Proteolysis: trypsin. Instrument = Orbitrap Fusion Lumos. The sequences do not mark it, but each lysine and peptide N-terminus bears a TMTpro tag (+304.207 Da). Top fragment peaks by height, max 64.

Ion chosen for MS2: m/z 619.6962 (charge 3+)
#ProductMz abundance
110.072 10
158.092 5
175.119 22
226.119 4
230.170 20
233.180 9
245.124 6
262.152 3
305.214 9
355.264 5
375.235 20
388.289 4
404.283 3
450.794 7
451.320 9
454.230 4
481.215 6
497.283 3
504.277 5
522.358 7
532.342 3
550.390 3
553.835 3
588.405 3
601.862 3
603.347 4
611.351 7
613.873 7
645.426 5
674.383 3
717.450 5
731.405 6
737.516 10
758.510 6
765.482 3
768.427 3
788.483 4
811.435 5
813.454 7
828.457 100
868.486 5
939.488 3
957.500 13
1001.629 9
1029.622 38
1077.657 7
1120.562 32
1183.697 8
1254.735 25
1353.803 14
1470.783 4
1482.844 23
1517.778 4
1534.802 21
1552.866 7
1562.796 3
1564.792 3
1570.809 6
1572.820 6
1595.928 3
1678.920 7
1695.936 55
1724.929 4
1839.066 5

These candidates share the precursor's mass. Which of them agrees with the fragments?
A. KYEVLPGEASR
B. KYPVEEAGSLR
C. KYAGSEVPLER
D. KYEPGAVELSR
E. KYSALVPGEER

D, which is KYEPGAVELSR. The number of matched b and y ions is 9 for A, 7 for B, 5 for C, 18 for D and 5 for E.

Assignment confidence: 0.99
Fragment ions:
- y8+, 828.457
- b3+, 1029.622
- y10+, 1120.562
- b6+, 1254.735
- b8+, 1482.844
- y1+, 175.119
- y3+, 375.235
- b7+, 1353.803
- y9+, 957.500
- b1+, 737.516
- intact tag, 305.214
- a3+, 1001.629
- b5+, 1183.697
- b2++, 450.794
- y2-NH3+, 245.124
- y7+, 731.405
- y1-NH3+, 158.092
- y4+, 504.277
- y8-NH3+, 811.435
- internal-PGAVE, 454.230
- y5+, 603.347
- internal-PGA, 226.119
- y2+, 262.152
- b9+, 1595.928
- y9-H2O+, 939.488
- y6+, 674.383